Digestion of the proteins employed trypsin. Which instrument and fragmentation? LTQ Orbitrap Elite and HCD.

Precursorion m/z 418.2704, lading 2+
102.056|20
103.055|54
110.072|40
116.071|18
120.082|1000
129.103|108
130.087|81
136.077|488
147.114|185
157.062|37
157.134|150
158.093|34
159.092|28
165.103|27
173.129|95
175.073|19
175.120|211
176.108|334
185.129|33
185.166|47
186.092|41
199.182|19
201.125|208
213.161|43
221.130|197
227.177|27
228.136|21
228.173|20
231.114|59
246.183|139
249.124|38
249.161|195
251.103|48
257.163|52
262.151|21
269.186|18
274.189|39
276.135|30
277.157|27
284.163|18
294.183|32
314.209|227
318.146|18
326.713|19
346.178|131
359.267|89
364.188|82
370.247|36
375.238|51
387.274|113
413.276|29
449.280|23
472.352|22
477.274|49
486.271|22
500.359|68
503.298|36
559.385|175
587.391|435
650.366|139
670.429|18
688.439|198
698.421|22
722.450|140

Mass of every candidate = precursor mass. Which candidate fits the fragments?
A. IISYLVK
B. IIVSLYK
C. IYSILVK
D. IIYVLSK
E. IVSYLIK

Select C (IYSILVK). Count of matched b and y ions: 7 for A, 4 for B, 9 for C, 3 for D and 3 for E.

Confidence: 99%
Fragment matches:
136.077: immonium Y
314.209: SIL internal
249.161: a2
147.114: y1
559.385: y5
722.450: y6
246.183: y2
346.178: b3-H2O
129.103: y1-H2O
359.267: y3
364.188: b3
130.087: y1-NH3
477.274: b4
413.276: SILV internal
277.157: b2
449.280: a4
472.352: y4
228.173: y2-H2O